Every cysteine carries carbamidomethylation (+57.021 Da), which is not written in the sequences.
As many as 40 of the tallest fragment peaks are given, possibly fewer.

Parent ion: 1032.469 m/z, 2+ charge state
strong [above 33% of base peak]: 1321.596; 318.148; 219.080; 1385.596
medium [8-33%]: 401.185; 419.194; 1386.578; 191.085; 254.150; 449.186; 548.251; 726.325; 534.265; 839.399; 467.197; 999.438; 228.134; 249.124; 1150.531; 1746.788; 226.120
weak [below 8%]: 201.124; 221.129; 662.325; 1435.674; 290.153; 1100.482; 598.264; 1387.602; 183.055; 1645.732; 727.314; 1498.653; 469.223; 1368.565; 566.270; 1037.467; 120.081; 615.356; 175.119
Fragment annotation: 175.119 is y1 +R; 469.223 is y3 +M(ox)F; 598.264 is y4 +E; 726.325 is y5 +Q; 839.399 is y6 +I; 999.438 is y7 +C; 1100.482 is y8 +T; 1385.596 is y11 +GNN; 1645.732 is y13 +FI; 1746.788 is y14 +T; 219.080 is b2 +M(ox)A; 318.148 is b3 +V; 419.194 is b4 +T; 566.270 is b5 +F; 534.265 is y4-CH4SO; 662.325 is y5-CH4SO; 1150.531 is y9-CH4SO; 1368.565 is y11-NH3; 254.150 is b3-CH4SO; 401.185 is b4-H2O; 548.251 is b5-H2O; 1321.596 is b12-NH3; 191.085 is a2; 290.153 is a3; 201.124 is internal VT; 221.129 is internal TF-CO; 249.124 is internal TF; 120.081 is imm F
What it could be:
#1 M(ox)AVTFIGNNTCIQEM(ox)FR, 99%
PTMs: oxidation on M1 and oxidation on M15
Cleavages seen: 12 of 16
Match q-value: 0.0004
Source protein: Tubulin beta chain (TB927.1.2330, Q4GYY6)
Order not fixed by the main ion series: M1-A2, G7-N9, M15-F16

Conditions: The sample comes from Trypanosoma brucei. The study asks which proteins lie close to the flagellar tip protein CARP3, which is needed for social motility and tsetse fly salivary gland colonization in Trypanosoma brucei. The sample: material: cells; time: bloodstream form. The proteins were cleaved with trypsin. Spectrometer: Q Exactive. Where isotope peaks gave a fragment's charge, it was converted to its singly charged m/z.